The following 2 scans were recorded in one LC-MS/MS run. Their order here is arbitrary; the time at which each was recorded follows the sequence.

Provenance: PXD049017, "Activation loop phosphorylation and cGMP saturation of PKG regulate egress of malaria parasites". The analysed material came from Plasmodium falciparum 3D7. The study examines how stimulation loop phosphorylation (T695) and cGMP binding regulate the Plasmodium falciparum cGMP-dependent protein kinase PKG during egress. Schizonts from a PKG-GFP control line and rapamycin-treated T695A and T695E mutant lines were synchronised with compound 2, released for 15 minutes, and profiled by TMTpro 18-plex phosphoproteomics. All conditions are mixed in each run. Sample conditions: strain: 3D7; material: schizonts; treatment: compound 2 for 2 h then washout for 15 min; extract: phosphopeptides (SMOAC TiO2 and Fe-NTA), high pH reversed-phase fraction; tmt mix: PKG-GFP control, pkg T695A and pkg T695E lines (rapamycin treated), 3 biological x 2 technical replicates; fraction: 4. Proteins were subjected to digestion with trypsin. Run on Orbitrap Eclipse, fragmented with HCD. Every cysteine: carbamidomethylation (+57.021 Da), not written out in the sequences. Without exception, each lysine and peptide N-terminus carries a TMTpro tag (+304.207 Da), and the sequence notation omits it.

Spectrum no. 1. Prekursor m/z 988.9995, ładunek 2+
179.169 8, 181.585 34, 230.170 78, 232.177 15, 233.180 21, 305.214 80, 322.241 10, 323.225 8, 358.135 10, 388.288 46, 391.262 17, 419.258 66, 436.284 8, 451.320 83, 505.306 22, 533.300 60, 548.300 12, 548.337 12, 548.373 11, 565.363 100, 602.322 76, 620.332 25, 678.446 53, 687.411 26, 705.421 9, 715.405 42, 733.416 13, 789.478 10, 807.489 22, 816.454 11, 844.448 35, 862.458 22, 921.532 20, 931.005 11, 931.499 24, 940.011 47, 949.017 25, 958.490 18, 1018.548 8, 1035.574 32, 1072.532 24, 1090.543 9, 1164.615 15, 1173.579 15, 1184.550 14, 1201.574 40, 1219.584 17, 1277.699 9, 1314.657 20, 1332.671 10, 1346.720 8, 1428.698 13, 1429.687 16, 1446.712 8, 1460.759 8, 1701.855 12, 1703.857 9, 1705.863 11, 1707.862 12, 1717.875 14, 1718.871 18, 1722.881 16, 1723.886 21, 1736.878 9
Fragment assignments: 305.214 -> intact tag; 358.135 -> internal ENN; 391.262 -> a1; 419.258 -> b1; 451.320 -> y1; 505.306 -> a2; 533.300 -> b2; 548.337 -> y2-NH3; 565.363 -> y2; 602.322 -> b3-H3PO4; 678.446 -> y3; 715.405 -> b4-H3PO4; 789.478 -> y4-H2O; 807.489 -> y4; 844.448 -> b5-H3PO4; 921.532 -> y5; 940.011 -> p-H3PO4^2; 958.490 -> b6-H3PO4; 1018.548 -> y6-NH3; 1035.574 -> y6; 1072.532 -> b7-H3PO4; 1164.615 -> y7; 1201.574 -> b8-H3PO4; 1277.699 -> y8; 1314.657 -> b9-H3PO4; 1346.720 -> y9-H3PO4; 1428.698 -> b10-H3PO4; 1460.759 -> y10-H3PO4
First choice: NNS[Phospho]LENNEINK, near certain
Eluted at 57.4 min

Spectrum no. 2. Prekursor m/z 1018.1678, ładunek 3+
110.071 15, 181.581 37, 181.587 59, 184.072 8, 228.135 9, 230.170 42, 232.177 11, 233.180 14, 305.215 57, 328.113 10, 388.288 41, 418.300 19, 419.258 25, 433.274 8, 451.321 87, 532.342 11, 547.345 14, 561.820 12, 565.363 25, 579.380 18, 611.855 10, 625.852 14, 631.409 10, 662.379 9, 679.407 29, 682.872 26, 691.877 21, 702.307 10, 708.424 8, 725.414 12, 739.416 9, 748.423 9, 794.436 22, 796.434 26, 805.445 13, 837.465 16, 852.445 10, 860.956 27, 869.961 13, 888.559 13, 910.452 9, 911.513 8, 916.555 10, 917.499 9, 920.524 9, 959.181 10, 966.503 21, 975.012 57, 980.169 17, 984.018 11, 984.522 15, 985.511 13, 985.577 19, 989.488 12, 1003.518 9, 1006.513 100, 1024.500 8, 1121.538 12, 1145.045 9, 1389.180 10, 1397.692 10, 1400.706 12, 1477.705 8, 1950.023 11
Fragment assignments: 110.071 -> H immonium; 228.135 -> internal NI; 305.215 -> intact tag; 328.113 -> internal DPD; 419.258 -> b1; 451.321 -> y1; 532.342 -> b2; 561.820 -> b7-H3PO4^2; 565.363 -> y2; 625.852 -> b8-H3PO4^2; 631.409 -> b3; 662.379 -> y3-NH3; 679.407 -> y3; 682.872 -> b9-H3PO4^2; 739.416 -> b10-H3PO4^2; 794.436 -> y4; 796.434 -> b11-H3PO4^2; 860.956 -> b12-H3PO4^2; 888.559 -> a5; 916.555 -> b5; 917.499 -> b13-H3PO4^2; 975.012 -> b14-H3PO4^2; 985.511 -> p-H3PO4^3; 985.577 -> b6-H3PO4; 989.488 -> y6-NH3; 1006.513 -> y6; 1121.538 -> y7; 1477.705 -> y10
First choice: NLVRES[Phospho]HQNINEIDPDDNNK, near certain
Eluted at 61.5 min